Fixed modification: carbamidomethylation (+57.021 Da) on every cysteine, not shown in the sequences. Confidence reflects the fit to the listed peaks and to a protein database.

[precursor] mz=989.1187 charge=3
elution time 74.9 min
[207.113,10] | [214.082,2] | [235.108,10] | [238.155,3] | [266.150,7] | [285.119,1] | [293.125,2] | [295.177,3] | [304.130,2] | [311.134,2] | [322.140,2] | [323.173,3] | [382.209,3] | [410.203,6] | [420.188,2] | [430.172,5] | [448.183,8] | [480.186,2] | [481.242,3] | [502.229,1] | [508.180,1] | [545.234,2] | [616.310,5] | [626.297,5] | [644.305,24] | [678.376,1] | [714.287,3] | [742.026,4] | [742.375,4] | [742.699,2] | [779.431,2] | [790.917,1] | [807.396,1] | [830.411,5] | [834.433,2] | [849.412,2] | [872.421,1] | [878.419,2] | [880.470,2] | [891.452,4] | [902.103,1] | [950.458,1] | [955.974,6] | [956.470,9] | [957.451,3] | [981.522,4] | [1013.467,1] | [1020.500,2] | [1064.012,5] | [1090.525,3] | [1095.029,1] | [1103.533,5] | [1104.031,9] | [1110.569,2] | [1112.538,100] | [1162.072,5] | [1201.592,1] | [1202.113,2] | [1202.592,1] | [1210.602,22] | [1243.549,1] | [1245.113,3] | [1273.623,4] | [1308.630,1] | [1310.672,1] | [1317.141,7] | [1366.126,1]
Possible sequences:
1. YASGS(+79.97)PVPSEENSNRVTETTTTTTVTR	99%
Modified residues: phosphorylation on S5
Calculated monoisotopic mass: 2964.3350 Da
Error: -0.2 ppm
Intensity explained: 73%
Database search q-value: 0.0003
Protein's organism: Caenorhabditis elegans
Stretches of unproven order: Y1-A2, G4-S5, N14-R15, V16-T17, T22-R27
Fragment annotation: 678.376 y6; 779.431 y7; 880.470 y8; 981.522 y9; 1110.569 y10; 1310.672 y12; 790.917 y14^2; 834.433 y15^2; 891.452 y16^2; 955.974 y17^2; 1020.500 y18^2; 1064.012 y19^2; 1112.538 y20^2; 1162.072 y21^2; 1210.602 y22^2; 1366.126 y25^2; 235.108 b2; 322.140 b3; 1103.533 y20-H2O^2; 1104.031 y20-NH3^2; 1201.592 y22-H2O^2; 1245.113 y23-H3PO4^2; 1273.623 y24-H3PO4^2; 1317.141 y25-H3PO4^2; 304.130 b3-H2O; 448.183 b5-H3PO4; 545.234 b6-H3PO4; 644.305 b7-H3PO4; 207.113 a2; 956.470 parent-H3PO4^3

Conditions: Taxon: Caenorhabditis elegans. Young adult worms sonicated in PTS buffer; biotinylated proteins enriched on streptavidin agarose; reduced, alkylated, trypsin digested, detergent removed, C18 desalted. Recorded for this sample: material: whole animals, neuronal proteins labelled by TurboID; genotype: pan-neuronal pkc-1(A160E) gain of function; pan-neuronal TurboID; time: young adult; extract: streptavidin-enriched proteins, phosphopeptides. enzyme=trypsin. Acquisition: HCD on Q Exactive HF.